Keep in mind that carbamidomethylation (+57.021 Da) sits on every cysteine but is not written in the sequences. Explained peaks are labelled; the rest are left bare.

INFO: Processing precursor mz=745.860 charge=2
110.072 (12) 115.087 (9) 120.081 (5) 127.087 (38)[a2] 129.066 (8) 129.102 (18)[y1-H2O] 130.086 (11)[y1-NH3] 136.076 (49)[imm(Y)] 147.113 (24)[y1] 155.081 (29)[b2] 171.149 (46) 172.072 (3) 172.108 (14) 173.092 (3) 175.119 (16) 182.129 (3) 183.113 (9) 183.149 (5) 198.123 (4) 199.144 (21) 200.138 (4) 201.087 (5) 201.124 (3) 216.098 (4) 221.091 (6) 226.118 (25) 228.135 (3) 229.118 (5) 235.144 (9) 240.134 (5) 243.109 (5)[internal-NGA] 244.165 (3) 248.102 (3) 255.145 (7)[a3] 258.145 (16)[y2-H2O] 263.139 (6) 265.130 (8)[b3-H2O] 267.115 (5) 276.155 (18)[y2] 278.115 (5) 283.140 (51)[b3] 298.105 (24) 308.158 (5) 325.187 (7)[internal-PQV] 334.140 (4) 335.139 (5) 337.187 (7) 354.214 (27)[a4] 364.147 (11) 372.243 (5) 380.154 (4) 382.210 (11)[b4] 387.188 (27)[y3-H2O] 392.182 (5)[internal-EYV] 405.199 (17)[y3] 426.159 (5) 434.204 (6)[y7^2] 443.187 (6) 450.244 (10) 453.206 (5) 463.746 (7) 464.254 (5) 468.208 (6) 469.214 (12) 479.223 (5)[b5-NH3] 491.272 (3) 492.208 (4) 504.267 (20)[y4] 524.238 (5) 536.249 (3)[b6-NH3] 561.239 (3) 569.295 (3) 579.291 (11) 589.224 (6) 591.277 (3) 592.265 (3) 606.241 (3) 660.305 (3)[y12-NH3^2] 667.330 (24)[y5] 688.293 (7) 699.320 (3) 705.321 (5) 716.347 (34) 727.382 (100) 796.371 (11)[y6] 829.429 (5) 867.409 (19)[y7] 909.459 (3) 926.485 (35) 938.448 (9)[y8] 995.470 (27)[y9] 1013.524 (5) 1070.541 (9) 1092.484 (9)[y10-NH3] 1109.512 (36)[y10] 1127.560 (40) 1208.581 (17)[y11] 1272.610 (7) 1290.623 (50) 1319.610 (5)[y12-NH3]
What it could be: {"GPQVNGAAEYVEEK": "very high, 99%"}
Mods: none
Elemental formula: C64H99N17O24
Theoretical neutral mass: 1489.7049 Da
Order not fixed by the main ion series: G1-P2

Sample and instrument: Species listed for the study: Spodoptera frugiperda and Trichoplusia ni. The sample: strain: Sf21; material: cells; extract: tryptic peptides, high pH reversed-phase prefractionated; method: MaxQuant Andromeda peak list, HCD FTMS. Proteolysis was carried out with trypsin. Peaks come from MaxQuant's processed lists, in which most multiply charged fragments are given as 1+.